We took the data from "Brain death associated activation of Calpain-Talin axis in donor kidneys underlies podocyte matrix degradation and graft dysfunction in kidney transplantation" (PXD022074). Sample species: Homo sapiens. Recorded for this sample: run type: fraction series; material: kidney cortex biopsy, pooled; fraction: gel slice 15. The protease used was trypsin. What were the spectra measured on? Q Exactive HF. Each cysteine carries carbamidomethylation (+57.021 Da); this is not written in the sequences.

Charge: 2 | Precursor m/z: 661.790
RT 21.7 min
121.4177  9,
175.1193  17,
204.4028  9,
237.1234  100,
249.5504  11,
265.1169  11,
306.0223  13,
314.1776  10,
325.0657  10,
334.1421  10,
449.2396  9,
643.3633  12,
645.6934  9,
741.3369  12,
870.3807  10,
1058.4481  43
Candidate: TYSTEEYHHR
Certainty: confident
Alternative assignments: none found
Molecular formula: C57H79N17O20
Monoisotopic mass: 1321.5687 Da
Share of listed intensity explained: 72%
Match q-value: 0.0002
Source protein: Pro-cathepsin H (CTSH, P09668)
Residues: 45-54
Protein's organism: Homo sapiens
Measured neutral mass: 1321.565 Da
Fragment ions: 237.1234 -> a2, 1058.4481 -> y8, 175.1193 -> y1, 741.3369 -> y5, 265.1169 -> b2, 870.3807 -> y6, 334.1421 -> b3-H2O, 449.2396 -> y3